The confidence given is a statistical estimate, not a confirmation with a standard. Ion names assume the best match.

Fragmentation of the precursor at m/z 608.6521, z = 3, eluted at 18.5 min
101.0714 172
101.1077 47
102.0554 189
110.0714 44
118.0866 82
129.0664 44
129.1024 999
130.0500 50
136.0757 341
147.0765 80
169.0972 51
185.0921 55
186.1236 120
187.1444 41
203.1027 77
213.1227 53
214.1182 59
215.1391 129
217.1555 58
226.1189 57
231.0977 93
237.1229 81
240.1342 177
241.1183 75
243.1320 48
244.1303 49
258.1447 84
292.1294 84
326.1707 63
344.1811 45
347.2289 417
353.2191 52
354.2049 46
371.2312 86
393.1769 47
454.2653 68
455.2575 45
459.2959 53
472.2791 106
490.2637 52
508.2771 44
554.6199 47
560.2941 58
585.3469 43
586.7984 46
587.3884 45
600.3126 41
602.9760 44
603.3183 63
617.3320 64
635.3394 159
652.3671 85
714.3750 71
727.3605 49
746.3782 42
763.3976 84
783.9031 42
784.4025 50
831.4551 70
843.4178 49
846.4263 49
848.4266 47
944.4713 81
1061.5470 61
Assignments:
m/z 118.0866: y1 +V
m/z 217.1555: y2 +V
m/z 459.2959: y4 +KN
m/z 587.3884: y5 +K
m/z 831.4551: y7 +ED
m/z 1061.5470: y9 +TE
m/z 727.3605: y12^2 +TYQ
m/z 783.9031: y13^2 +L
m/z 848.4266: y14^2 +E
m/z 258.1447: b2 +KE
m/z 371.2312: b3 +L
m/z 472.2791: b4 +T
m/z 635.3394: b5 +Y
m/z 763.3976: b6 +Q
m/z 586.7984: y10-17^2
m/z 240.1342: b2-18
m/z 241.1183: b2-17
m/z 353.2191: b3-18
m/z 354.2049: b3-17
m/z 454.2653: b4-18
m/z 455.2575: b4-17
m/z 617.3320: b5-18
m/z 746.3782: b6-17
m/z 846.4263: b7-18
m/z 101.1077: a1
m/z 602.9760: parent-17^3
m/z 326.1707: internal ELT-18
m/z 344.1811: internal ELT
m/z 393.1769: internal TYQ
m/z 101.0714: Q immonium
m/z 102.0554: E immonium
m/z 136.0757: Y immonium
m/z 784.4025: y13^2 M+1
Call: KELTYQTEEDKKNVV 99%
Monoisotopic mass: 1822.9313 Da
Mass error: +1.8 ppm
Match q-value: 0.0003
Stretches of unproven order: T7-E8, E9-D10, K12-N13

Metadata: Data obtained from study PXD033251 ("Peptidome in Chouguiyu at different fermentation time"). Source organism: Siniperca chuatsi. The sample: material: fermented fish (Chouguiyu); treatment: spontaneous fermentation; time: 8 days fermentation; extract: peptide extract (0.01 M HCl, ethanol deproteinised). The workflow contained no protease digestion step. The measurements used Q Exactive HF as the mass spectrometer and HCD for fragmentation.